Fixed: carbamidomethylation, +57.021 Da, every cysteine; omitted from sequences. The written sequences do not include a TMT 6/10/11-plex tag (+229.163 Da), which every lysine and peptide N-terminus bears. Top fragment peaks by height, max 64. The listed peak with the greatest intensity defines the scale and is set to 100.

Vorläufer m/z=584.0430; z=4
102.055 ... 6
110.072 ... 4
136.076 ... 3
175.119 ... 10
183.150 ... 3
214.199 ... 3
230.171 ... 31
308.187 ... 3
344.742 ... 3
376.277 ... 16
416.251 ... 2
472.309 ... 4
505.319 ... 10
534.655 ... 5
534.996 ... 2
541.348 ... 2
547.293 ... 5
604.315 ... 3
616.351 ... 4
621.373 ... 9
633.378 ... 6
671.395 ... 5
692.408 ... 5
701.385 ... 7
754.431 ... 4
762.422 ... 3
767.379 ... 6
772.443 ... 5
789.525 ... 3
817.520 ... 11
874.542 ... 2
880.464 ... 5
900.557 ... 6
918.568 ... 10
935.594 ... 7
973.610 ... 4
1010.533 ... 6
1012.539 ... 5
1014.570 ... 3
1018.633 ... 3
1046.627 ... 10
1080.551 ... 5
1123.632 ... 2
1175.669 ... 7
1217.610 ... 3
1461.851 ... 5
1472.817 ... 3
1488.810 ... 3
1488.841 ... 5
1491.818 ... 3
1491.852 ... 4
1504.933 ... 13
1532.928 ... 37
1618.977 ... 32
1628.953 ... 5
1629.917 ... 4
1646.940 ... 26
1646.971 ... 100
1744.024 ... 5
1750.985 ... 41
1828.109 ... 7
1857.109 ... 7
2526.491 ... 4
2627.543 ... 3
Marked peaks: 175.119 y1 | 692.408 y3 | 1080.551 y6 | 1217.610 y7 | 416.251 b1 | 701.385 b4 | 102.055 immonium E | 110.072 immonium H | 230.171 tag ion
Top hit: WLGDTEANHCLDCKR (strong)
Elemental formula: C93[13C]8H159N27[15N]2O30S2 | Calculated monoisotopic mass: 2332.1458 Da | Share of listed intensity explained: 13% | Species: Homo sapiens | Observed mass: 2332.143 Da

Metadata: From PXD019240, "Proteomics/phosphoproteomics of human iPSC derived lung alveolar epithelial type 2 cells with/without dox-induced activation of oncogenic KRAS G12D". Derived from Homo sapiens. Sample details: strain: iPSC line with NKX2-1 GFP and SFTPC tdTomato reporters; material: iPSC-derived alveolar epithelial type 2 cells; genotype: doxycycline-inducible KRAS G12D in AAVS1; extract: whole proteome; tmt mix: doxycycline vs vehicle. Peptides were generated by digestion with trypsin. What were the spectra measured on? Q Exactive HF-X. Where isotope peaks gave a fragment's charge, it was converted to its singly charged m/z.